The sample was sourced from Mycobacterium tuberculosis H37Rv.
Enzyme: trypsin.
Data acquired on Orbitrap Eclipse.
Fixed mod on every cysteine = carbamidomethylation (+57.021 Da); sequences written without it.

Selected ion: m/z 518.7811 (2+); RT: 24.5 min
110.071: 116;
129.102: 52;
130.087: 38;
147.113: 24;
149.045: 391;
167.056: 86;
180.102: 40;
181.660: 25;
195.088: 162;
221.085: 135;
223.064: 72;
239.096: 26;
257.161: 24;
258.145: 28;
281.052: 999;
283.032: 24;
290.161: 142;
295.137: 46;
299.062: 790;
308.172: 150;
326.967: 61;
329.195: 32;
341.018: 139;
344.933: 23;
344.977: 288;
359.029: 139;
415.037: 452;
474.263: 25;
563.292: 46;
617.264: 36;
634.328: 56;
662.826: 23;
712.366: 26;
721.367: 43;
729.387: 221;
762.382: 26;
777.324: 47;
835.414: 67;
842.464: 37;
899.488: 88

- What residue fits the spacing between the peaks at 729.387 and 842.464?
  Spacing 113.077 -> leucine or isoleucine (L/I), residue mass 113.084.

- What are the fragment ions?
  110.071 is immonium H, 129.102 is y1-H2O+, 130.087 is y1-NH3+, 147.113 is y1+, 195.088 is b2+, 257.161 is y2-H2O+, 258.145 is y2-NH3+, 290.161 is b3-H2O+, 308.172 is b3+, 474.263 is y4+, 563.292 is b6+, 634.328 is b7+, 712.366 is y7-NH3+, 729.387 is y7+, 762.382 is b8+, 842.464 is y8+, 899.488 is y9+

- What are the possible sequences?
  HGLPSAAQQK [99%]